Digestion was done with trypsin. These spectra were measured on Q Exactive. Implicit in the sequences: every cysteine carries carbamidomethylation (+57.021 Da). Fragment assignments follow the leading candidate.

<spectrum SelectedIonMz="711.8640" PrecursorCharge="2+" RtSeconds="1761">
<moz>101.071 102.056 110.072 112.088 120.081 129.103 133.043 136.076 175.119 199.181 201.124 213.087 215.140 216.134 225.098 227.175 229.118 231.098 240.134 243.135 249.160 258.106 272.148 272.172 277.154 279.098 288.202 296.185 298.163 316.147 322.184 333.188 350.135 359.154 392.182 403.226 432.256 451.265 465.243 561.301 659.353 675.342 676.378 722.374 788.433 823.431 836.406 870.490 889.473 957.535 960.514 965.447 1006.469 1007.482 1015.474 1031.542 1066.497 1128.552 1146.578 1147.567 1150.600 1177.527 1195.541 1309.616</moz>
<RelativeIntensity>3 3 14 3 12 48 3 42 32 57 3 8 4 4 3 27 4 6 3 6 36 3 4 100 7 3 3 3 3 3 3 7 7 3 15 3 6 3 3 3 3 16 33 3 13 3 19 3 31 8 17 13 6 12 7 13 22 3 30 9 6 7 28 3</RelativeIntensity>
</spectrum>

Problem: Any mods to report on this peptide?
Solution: No modification to report.

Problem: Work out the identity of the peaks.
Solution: {"175.119": "y_1 +R", "333.188": "y_3 +GT", "432.256": "y_4 +V", "561.301": "y_5 +E", "675.342": "y_6 +N", "788.433": "y_7 +L", "889.473": "y_8 +T", "960.514": "y_9 +A", "1031.542": "y_10 +A", "1146.578": "y_11 +D", "277.154": "b_2 +LY", "392.182": "b_3 +D", "1147.567": "b_11", "1128.552": "y_11-H2O", "249.160": "a_2", "258.106": "internal-DAA", "350.135": "internal-YDA", "359.154": "internal-DAAT", "102.056": "immonium E", "112.088": "immonium R-NH3", "136.076": "immonium Y"}

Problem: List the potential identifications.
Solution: LYDAATLNEVGTR [secure, 99%]